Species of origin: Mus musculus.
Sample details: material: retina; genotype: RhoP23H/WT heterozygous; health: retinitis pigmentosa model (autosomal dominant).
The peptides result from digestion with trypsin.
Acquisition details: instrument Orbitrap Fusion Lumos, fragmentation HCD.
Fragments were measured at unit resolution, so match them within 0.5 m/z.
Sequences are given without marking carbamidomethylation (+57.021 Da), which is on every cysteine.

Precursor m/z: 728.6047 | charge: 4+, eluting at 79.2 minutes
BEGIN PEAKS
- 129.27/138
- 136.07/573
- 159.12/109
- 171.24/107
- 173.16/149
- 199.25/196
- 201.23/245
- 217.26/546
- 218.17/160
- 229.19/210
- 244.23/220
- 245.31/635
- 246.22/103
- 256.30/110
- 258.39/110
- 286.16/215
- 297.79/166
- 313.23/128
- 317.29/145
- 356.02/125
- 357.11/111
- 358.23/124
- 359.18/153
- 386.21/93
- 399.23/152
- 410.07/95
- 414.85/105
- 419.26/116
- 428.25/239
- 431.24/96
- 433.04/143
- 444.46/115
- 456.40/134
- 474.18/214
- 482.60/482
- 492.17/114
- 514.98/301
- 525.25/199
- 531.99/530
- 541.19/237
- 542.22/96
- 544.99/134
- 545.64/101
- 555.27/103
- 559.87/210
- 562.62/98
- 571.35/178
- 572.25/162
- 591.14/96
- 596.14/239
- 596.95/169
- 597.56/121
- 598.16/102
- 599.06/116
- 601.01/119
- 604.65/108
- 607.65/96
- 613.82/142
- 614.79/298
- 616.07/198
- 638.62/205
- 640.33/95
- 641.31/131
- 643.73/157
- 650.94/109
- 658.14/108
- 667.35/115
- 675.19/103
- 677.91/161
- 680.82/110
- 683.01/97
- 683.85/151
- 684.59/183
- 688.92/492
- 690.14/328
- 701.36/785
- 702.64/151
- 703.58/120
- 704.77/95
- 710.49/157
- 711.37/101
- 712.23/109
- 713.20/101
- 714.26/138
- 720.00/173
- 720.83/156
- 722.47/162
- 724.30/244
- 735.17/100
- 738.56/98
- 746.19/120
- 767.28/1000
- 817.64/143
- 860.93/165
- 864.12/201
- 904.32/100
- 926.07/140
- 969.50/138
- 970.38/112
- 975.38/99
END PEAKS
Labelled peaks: 525.25 (y5), 596.14 (y6), 767.28 (y7), 688.92 (y12^2), 738.56 (y13^2), 860.93 (y16^2), 701.36 (b7), 864.12 (b8), 136.07 (immonium Y)
Peptide call: WGEAGAEYVVESTGVFTTMEK[Carbamyl]AGAHLK
Match probability: 0.40
Other contenders: something unlisted (0.60)